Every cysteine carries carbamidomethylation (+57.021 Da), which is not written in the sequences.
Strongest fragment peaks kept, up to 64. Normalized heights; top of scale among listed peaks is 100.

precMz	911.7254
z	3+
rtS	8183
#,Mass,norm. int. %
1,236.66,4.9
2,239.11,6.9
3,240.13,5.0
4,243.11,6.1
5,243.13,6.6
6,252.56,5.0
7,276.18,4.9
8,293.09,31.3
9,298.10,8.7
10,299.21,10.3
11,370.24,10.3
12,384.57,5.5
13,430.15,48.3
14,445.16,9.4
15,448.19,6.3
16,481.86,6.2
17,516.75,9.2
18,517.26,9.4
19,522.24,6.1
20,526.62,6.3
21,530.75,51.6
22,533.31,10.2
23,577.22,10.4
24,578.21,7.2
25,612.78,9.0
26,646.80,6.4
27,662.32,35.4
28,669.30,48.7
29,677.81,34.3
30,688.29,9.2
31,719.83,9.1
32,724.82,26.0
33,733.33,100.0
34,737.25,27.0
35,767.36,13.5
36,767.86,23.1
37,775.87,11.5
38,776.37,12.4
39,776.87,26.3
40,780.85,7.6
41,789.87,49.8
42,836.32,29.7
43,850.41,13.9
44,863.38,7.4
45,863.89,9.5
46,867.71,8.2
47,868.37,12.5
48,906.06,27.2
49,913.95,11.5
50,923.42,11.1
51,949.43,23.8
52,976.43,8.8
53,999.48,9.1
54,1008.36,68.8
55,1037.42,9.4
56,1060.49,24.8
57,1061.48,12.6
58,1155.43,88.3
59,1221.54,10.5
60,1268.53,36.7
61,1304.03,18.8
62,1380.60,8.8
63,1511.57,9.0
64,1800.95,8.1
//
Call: KGLAYCETHYNQLFGDVCFHCN (confident)
PTMs: only the fixed ones
Elemental formula: C119H169N33O36S3
Calculated monoisotopic mass: 2732.1570 Da
Error: -1.0 ppm
Matched intensity: 65%
Source protein: LIM and senescent cell antigen-like-containing domain protein 1 (LIMS1, P48059)
Residues: 235-256
Protein's organism: Homo sapiens
Measured neutral mass: 2732.154 Da
Assigned peaks: 239.11 = internal-TH; 243.11 = internal-NQ; 293.09 = y2+; 298.10 = internal-HC; 299.21 = b3+; 370.24 = b4+; 430.15 = y3+; 445.16 = internal-CFH; 522.24 = b9-NH3++; 530.75 = b9++; 533.31 = b5+; 577.22 = y4+; 578.21 = y9++; 669.30 = b11++; 724.82 = b12-NH3++; 733.33 = b12++; 737.25 = y5+; 789.87 = b13++; 836.32 = y6+; 906.06 = parent-NH3+++; 923.42 = b8+; 949.43 = b16++; 1008.36 = y8+; 1060.49 = b9+; 1155.43 = y9+; 1268.53 = y10+

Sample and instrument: Sample from Homo sapiens. Sample conditions: material: peripheral blood mononuclear cell nuclear extract; treatment: none (nuclear proteome); extract: nuclear extract, FASP digest; method: label-free, SAX fractionation; fraction: SAX pH 4. Frag. method: HCD.